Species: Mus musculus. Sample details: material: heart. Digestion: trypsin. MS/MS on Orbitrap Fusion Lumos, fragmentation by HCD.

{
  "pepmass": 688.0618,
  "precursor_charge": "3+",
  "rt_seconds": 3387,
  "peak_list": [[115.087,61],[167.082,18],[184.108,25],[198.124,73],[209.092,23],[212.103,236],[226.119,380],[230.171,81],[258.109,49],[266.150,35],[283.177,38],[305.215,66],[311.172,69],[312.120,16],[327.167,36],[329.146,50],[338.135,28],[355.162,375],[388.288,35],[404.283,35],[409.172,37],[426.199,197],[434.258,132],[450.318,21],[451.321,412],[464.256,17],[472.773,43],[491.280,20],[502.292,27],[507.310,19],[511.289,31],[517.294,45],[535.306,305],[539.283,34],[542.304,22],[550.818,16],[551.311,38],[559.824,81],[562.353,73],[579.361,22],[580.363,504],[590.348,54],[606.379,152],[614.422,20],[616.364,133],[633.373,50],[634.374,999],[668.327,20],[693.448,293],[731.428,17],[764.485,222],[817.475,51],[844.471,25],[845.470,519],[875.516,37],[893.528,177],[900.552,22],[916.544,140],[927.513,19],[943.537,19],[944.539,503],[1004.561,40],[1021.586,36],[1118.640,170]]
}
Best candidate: (tmtpro)-ETVPNVPQEALEK(tmtpro) (firm)
PTMs: a TMTpro tag on the N-terminus and a TMTpro tag on K13
Formula: C79[13C]14H154N18[15N]4O29
Calculated monoisotopic mass: 2061.1603 Da
Precursor error: +1.6 ppm
Explained intensity: 89%
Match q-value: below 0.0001
From protein: von Willebrand factor A domain-containing protein 8 (Vwa8, Q8CC88)
Neutral mass: 2061.164 Da
Interpreted peaks:
  451.321 y1
  580.363 y2
  693.448 y3
  764.485 y4
  893.528 y5
  1021.586 y6
  1118.640 y7
  559.824 y7^2
  434.258 b1
  535.306 b2
  634.374 b3
  731.428 b4
  845.470 b5
  944.539 b6
  562.353 y2-18
  875.516 y5-18
  1004.561 y6-17
  502.292 y6-18^2
  550.818 y7-18^2
  551.311 y7-17^2
  517.294 b2-18
  616.364 b3-18
  927.513 b6-17
  507.310 a2
  606.379 a3
  817.475 a5
  916.544 a6
  184.108 int PN-28
  198.124 int PQ-28
  212.103 int PN
  226.119 int PQ
  258.109 int QE
  311.172 int VPN
  329.146 int QEA
  355.162 int PQE
  426.199 int PQEA
  539.283 int PQEAL
  668.327 int PQEALE
  305.215 tag ion